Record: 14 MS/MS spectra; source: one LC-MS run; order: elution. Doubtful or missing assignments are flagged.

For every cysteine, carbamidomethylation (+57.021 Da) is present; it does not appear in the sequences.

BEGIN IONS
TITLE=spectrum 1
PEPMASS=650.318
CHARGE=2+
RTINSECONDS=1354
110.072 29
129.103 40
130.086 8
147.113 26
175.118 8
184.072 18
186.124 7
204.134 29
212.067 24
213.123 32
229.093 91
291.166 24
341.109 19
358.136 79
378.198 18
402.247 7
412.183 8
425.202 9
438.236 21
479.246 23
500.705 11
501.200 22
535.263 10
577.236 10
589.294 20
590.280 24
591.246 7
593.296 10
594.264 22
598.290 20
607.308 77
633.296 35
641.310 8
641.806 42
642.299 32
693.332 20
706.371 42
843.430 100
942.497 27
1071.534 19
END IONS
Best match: no reliable match

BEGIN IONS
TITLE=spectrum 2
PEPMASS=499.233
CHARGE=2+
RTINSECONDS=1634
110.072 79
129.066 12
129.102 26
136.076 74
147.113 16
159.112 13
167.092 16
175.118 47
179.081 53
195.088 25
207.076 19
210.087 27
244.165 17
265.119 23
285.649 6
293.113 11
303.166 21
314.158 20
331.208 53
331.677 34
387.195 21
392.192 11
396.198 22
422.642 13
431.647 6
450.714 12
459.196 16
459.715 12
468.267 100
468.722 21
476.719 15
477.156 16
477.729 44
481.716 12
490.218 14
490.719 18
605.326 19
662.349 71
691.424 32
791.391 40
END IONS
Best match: not identified

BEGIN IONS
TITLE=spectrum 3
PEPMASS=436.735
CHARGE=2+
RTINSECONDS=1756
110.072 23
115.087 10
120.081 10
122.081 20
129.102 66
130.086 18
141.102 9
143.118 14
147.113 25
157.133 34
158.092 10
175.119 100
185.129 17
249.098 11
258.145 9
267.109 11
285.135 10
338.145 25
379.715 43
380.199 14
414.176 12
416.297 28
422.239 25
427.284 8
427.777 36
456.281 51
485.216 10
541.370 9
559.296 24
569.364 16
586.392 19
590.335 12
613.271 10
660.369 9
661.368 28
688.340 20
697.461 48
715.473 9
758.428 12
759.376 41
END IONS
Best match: LAEHFQK
How sure: 95%
Molecular formula: C40H61N11O11 | Theoretical neutral mass: 871.4552 Da
Assignments: 110.072 (immonium H), 120.081 (immonium F), 129.102 (y1-H2O), 130.086 (y1-NH3), 147.113 (y1), 157.133 (a2), 185.129 (b2), 258.145 (y2-NH3), 338.145 (int(AEH)), 414.176 (int(EHF)), 422.239 (y3), 485.216 (int(AEHF)), 559.296 (y4), 688.340 (y5), 759.376 (y6)

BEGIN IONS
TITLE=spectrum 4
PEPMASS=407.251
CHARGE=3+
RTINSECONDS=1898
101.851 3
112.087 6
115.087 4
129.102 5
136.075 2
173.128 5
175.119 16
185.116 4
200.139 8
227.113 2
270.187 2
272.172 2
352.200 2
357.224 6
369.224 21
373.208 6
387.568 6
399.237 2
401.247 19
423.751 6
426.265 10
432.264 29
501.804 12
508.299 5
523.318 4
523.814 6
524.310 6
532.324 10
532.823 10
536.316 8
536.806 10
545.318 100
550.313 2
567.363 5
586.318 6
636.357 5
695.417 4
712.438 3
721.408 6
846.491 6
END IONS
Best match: LSRPLQRPPR
How sure: 95%
Molecular formula: C53H94N20O13 | Theoretical neutral mass: 1218.7309 Da
Assignments: 112.087 (immonium R-NH3), 173.128 (a2), 175.119 (y1), 185.116 (y3++), 272.172 (y2), 352.200 (y3-NH3), 357.224 (b3), 369.224 (y3), 401.247 (precursor-H2O+++), 423.751 (y7-NH3++), 426.265 (b7++), 432.264 (y7++), 501.804 (y8-NH3++), 508.299 (y4-NH3), 523.318 (b9++), 545.318 (y9-NH3++), 567.363 (b5), 636.357 (y5-NH3), 695.417 (b6), 846.491 (y7-NH3)

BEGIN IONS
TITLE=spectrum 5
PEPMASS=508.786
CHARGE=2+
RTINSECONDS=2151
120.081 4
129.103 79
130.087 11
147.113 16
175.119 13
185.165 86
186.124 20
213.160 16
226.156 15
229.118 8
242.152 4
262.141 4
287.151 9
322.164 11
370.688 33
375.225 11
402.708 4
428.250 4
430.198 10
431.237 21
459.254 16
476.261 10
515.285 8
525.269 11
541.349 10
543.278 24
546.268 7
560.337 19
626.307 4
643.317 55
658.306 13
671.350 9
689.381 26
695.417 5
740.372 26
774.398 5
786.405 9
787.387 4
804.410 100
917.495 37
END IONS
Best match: VLDEGKLDK
How sure: 99%
Molecular formula: C44H77N11O16 | Theoretical neutral mass: 1015.5550 Da
Assignments: 129.103 (y1-H2O), 130.087 (y1-NH3), 147.113 (y1), 185.165 (a2), 186.124 (int(GK)), 213.160 (b2), 229.118 (int(LD)), 262.141 (y2), 375.225 (y3), 402.708 (y7++), 428.250 (int(EGKL)), 459.254 (y8++), 560.337 (y5), 689.381 (y6), 786.405 (y7-H2O), 787.387 (y7-NH3), 804.410 (y7), 917.495 (y8)

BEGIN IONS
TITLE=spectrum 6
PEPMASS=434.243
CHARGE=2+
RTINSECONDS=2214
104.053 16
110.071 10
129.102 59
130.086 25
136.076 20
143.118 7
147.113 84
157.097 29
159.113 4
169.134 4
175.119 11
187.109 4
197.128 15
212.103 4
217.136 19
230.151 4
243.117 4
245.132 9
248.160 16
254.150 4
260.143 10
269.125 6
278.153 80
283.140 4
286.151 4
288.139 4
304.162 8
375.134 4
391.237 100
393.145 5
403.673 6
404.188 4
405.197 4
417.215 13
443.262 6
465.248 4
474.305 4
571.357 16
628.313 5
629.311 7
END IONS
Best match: none found

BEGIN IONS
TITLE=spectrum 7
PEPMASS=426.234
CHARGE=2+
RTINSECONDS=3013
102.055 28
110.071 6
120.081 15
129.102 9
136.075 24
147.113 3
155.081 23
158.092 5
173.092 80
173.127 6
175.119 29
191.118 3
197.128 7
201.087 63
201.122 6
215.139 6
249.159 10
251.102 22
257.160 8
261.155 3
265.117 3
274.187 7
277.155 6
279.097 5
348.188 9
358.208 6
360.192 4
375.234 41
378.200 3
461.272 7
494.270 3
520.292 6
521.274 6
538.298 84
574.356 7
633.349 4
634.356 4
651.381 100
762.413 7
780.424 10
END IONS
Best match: AELYTVR
How sure: 99%
Molecular formula: C38H62N10O12 | Theoretical neutral mass: 850.4549 Da
Assignments: 102.055 (immonium E), 136.075 (immonium Y), 158.092 (y1-NH3), 173.092 (a2), 173.127 (int(TV-CO)), 175.119 (y1), 201.087 (b2), 201.122 (int(TV)), 249.159 (int(LY-CO)), 257.160 (y2-NH3), 265.117 (int(YT)), 274.187 (y2), 277.155 (int(LY)), 358.208 (y3-NH3), 360.192 (int(LYT-H2O)), 375.234 (y3), 378.200 (int(LYT)), 520.292 (y4-H2O), 521.274 (y4-NH3), 538.298 (y4), 634.356 (y5-NH3), 651.381 (y5), 762.413 (y6-H2O), 780.424 (y6)

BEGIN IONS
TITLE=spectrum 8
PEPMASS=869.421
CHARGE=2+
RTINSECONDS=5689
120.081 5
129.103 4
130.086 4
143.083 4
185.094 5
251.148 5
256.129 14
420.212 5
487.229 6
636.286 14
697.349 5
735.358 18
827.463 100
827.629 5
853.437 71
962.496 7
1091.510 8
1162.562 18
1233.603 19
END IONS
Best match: AATGGFAAENIVSESGEK
How sure: 90%
Molecular formula: C73H116N20O29 | Theoretical neutral mass: 1736.8217 Da
Assignments: 120.081 (immonium F), 129.103 (y1-H2O), 130.086 (y1-NH3), 143.083 (b2), 420.212 (y4), 487.229 (b6-H2O), 636.286 (y6), 735.358 (y7), 962.496 (y9), 1162.562 (y11), 1233.603 (y12)

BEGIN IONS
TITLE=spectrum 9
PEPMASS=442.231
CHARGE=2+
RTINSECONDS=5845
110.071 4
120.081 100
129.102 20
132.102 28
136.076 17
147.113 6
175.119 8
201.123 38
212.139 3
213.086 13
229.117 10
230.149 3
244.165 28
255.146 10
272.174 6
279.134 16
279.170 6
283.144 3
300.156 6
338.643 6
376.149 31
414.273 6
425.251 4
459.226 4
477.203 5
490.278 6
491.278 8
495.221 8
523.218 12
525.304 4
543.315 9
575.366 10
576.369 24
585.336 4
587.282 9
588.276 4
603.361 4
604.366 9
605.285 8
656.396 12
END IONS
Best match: KTPDYFL
How sure: 40%
Not ruled out: anything else (confidence 60%)
Assignments: 120.081 (immonium F), 132.102 (y1), 136.076 (immonium Y), 212.139 (b2-H2O), 230.149 (b2), 279.170 (y2), 376.149 (int(PDY)), 523.218 (int(PDYF)), 587.282 (b5-H2O), 588.276 (b5-NH3), 605.285 (b5)

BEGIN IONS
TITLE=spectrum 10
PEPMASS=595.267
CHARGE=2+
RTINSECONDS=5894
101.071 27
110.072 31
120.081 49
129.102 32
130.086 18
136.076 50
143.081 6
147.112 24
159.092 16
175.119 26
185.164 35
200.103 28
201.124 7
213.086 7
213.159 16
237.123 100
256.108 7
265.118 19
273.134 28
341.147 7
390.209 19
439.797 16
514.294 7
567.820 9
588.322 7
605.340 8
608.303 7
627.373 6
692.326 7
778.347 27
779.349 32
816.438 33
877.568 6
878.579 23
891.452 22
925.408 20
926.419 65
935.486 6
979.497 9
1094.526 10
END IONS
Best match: TYFSWDNTR
How sure: 60%
Not ruled out: anything else (confidence 40%)
Assignments: 120.081 (immonium F), 136.076 (immonium Y), 159.092 (immonium W), 175.119 (y1), 237.123 (a2), 265.118 (b2), 390.209 (y3), 778.347 (y6), 925.408 (y7)

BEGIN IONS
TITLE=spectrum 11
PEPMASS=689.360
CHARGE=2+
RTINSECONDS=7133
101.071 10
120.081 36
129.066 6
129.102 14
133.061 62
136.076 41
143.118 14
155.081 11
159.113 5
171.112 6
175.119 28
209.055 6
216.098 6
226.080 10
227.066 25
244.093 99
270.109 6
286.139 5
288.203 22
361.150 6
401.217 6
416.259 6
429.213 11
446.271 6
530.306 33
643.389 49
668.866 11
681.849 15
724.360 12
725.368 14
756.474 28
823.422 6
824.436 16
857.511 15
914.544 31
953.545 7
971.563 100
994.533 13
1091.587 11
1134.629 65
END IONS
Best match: unassigned

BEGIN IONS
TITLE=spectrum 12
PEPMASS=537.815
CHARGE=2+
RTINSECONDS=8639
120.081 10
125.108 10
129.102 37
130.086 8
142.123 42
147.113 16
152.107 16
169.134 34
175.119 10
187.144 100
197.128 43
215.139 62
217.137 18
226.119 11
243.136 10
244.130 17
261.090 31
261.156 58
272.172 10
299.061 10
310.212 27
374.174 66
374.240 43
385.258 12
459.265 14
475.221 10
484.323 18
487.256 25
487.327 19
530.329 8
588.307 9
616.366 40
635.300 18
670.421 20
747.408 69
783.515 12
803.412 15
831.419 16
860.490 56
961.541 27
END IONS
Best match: unidentified

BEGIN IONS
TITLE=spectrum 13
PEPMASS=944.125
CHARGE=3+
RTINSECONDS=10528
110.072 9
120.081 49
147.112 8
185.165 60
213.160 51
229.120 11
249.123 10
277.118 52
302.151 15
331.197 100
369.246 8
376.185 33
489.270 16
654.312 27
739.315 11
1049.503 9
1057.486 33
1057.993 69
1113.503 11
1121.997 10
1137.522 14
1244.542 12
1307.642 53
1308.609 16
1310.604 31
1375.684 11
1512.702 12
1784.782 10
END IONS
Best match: LVFEVEPNQDFHGLVCEGANMLPSK
How sure: 90%
Molecular formula: C125H192N32O39S2 | Theoretical neutral mass: 2829.3466 Da
Assignments: 110.072 (immonium H), 120.081 (immonium F), 147.112 (y1), 185.165 (a2), 213.160 (b2), 229.120 (int(EV)), 249.123 (int(FE-CO)), 277.118 (int(FE)), 331.197 (y3), 376.185 (int(VFE)), 489.270 (b4), 739.315 (int(PNQDFH)), 1057.486 (y19++), 1057.993 (y19++ isotope), 1113.503 (y20-NH3++), 1121.997 (y20++), 1375.684 (y13), 1512.702 (b13)

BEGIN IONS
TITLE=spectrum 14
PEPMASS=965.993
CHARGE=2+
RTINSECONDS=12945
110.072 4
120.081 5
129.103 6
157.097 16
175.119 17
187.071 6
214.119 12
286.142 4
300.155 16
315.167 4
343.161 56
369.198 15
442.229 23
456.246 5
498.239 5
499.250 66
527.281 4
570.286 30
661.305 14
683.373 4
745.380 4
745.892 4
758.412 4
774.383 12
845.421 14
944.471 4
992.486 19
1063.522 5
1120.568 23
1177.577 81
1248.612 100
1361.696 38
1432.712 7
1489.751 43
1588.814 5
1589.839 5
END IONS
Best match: not identified

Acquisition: The digesting enzyme was trypsin. The mass spectrometer used for acquisition was Q Exactive.